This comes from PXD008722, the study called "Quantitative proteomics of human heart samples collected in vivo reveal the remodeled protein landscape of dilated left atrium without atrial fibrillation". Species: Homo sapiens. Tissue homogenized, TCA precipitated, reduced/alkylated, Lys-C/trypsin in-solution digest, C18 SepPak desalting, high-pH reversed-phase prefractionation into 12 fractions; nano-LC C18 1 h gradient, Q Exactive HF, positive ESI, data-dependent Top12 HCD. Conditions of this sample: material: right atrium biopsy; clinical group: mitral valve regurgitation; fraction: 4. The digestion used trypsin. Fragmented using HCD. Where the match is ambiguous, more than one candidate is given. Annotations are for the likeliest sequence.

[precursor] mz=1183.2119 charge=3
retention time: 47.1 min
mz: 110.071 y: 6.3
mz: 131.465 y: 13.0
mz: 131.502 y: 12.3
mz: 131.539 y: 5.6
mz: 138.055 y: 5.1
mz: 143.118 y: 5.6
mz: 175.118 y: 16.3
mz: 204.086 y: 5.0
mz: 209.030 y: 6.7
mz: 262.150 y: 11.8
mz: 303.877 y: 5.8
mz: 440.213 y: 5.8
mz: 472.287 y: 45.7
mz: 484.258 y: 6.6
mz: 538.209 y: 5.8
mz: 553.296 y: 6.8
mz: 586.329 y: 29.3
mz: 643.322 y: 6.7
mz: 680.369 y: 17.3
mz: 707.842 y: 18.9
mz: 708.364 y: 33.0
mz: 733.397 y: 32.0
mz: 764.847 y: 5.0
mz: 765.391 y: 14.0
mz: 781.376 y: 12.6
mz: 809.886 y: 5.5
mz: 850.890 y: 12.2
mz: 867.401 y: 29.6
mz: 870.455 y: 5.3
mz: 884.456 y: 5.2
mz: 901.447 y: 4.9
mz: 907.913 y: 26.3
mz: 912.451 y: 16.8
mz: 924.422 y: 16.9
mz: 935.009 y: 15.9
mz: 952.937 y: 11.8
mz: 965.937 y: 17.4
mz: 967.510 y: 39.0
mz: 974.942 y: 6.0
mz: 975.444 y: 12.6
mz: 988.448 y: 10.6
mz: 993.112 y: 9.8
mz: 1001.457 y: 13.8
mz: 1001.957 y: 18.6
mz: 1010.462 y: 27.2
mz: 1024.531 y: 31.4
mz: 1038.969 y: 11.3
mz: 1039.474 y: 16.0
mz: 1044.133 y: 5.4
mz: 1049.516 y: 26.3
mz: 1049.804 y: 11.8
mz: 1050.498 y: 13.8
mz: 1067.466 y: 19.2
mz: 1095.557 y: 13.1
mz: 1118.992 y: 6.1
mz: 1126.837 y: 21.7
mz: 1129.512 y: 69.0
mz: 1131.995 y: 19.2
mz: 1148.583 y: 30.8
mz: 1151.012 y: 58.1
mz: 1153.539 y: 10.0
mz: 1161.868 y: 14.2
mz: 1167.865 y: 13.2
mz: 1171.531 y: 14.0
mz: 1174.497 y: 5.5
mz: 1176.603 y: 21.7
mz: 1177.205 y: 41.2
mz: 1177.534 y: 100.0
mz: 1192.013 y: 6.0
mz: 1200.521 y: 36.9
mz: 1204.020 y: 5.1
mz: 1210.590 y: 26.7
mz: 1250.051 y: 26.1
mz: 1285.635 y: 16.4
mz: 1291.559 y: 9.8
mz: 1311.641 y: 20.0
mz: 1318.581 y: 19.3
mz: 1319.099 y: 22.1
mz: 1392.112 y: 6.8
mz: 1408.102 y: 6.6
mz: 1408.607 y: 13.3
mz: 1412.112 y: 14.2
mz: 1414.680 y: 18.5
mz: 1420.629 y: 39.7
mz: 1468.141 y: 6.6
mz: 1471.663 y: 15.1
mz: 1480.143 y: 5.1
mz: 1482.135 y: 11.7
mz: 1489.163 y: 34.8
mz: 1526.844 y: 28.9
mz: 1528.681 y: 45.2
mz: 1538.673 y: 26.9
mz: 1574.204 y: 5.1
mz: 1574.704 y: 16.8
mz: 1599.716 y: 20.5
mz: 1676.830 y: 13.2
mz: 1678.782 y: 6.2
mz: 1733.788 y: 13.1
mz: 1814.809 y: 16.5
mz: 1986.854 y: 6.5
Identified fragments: y1 +R (175.118); y2 +S (262.150); y4 +PL (472.287); y5 +N (586.329); y6 +F (733.397); y7 +H (870.455); y8 +P (967.510); y8^2 (484.258); y9 +G (1024.531); y10 +A (1095.557); y11 +S(+27.99) (1210.590); y12 +T (1311.641); y13 +C(+57.02) (1471.663); y14 +G (1528.681); y14^2 (764.847); y15 +A (1599.716); y16^2 +T (850.890); y17 +N (1814.809); y17^2 (907.913); y19 +GD (1986.854); y20^2 +F (1067.466); y21^2 +E (1131.995); y22^2 +H (1200.521); y23^2 +V (1250.051); y24^2 +H (1318.581); y25^2 +F (1392.112); y26^2 +G (1420.629); y27^2 +H (1489.163); y29^2 +GL (1574.204); b7 (708.364); b8 +G (765.391); b9 +F (912.451); b10 +H (1049.516); b11 +V (1148.583); b12 +H (1285.635); b12^2 (643.322); b13 +E (1414.680); b13^2 (707.842); b14^2 +F (781.376); b15^2 +G (809.886); b16 +D (1733.788); b16^2 (867.401); b17^2 +N (924.422); b18^2 +T (974.942); b19^2 +A (1010.462); b20^2 +G (1038.969); b21^2 +C(+57.02) (1118.992); b27^2 (1408.102); b29^2 +FN (1538.673); y22-17^2 (1192.013); y26-17^2 (1412.112); y27-18^2 (1480.143); b5-18 (440.213); b6-18 (553.296); b18-18^2 (965.937); b19-18^2 (1001.457); b19-17^2 (1001.957); a2 (143.118); a7 (680.369); a9 (884.456); p-18^3 (1177.205); p-17^3 (1177.534); imm H (110.071); b18^2 M+1 (975.444); b20^2 M+1 (1039.474); b27^2 M+1 (1408.607); y29^2 M+1 (1574.704)
Putative peptide: GLTEGLHGFHVHEFGDNTAGC(+57.02)TS(+27.99)AGPHFNPLSR
P(correct): 0.90
Modified residues: carbamidomethylation on C21 and formylation on S23 | Monoisotopic mass: 3546.6123 Da | Error: +0.4 ppm | Intensity explained: 73% | Cleavages seen: 27 of 32 | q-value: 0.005 | Taxon: Homo sapiens | Neutral mass: 3546.614 Da